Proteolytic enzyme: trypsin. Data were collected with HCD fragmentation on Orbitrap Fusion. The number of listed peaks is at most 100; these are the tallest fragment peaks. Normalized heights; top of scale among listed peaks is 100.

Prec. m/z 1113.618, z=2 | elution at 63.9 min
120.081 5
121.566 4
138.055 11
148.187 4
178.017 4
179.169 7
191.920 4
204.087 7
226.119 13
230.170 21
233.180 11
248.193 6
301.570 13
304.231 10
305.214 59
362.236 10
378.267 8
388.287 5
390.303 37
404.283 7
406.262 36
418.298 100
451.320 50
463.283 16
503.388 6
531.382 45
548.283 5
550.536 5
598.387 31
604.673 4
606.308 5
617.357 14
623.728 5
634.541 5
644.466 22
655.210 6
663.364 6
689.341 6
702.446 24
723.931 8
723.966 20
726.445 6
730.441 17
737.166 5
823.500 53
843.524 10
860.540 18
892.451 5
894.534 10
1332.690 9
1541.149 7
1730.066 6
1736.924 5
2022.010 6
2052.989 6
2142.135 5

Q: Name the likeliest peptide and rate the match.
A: [TMTpro]-IILTDENDNAPQFK[TMTpro]
How sure: near certain
Next best: -

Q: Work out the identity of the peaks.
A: y1 +K[TMTpro] 451.320; y2 +F 598.387; y3 +Q 726.445; y4 +P 823.500; y5 +A 894.534; b1 +[TMTpro]-I 418.298; b2 +I 531.382; b3 +L 644.466; b5 +TD 860.540; b9 1332.690; a1 390.303; a2 503.388; internal PQ 226.119; immonium F 120.081; tag ion 305.214

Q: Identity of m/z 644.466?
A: m/z 644.466 is b3: the first 3 residues (IIL), charge 1+.